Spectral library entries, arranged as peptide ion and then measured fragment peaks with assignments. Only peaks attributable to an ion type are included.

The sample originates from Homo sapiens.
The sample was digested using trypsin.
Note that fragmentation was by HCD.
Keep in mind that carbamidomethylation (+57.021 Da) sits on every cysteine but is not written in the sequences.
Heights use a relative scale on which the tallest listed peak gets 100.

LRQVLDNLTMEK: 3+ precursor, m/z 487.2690
129.10/75(y1-H2O) 130.09/48(y1-NH3)
147.11/57(y1) 258.15/60(y2-H2O)
398.25/30(b3) 407.20/31(y3)
469.33/69(a4) 497.32/100(b4)
508.24/35(y4) 621.33/27(y5)
725.44/28(b6) 839.48/30(b7)
Conf.: very strong